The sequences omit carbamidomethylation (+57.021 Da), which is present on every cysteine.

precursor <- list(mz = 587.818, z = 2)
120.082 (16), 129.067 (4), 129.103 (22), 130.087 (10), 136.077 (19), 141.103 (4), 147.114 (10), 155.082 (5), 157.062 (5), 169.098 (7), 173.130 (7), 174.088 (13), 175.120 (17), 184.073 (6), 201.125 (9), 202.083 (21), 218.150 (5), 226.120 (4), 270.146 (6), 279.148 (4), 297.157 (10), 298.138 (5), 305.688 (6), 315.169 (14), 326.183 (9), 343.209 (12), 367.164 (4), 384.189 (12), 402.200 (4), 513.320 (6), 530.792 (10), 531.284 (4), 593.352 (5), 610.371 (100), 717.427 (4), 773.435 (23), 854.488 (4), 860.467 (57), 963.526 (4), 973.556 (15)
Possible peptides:
  NSLSYPGLPAR	0.99
Mods: none; Formula: C52H83N15O16; Monoisotopic mass: 1173.6142 Da; Measured neutral mass: 1173.621 Da
Matched peaks: 136.077 (immonium Y), 141.103 (int. PA-CO), 155.082 (int. PG), 169.098 (int. PA), 173.130 (int. SL-CO), 174.088 (a_2), 175.120 (y_1), 184.073 (b_2-H2O), 201.125 (int. SL), 202.083 (b_2), 297.157 (b_3-H2O), 298.138 (b_3-NH3), 305.688 (y_6^2), 315.169 (b_3), 326.183 (y_3-NH3), 343.209 (y_3), 384.189 (b_4-H2O), 402.200 (b_4), 513.320 (y_5), 530.792 (y_10^2), 593.352 (y_6-NH3), 610.371 (y_6), 773.435 (y_7), 860.467 (y_8), 973.556 (y_9)

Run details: The sample was sourced from Arabidopsis thaliana. Recorded for this sample: strain: Col-0; genotype: wild type; material: seedlings (cotyledons); treatment: lincomycin; time: 6 days after sowing; extract: soluble protein fraction. The protein sample was treated with trypsin for digestion. MS used: Q Exactive.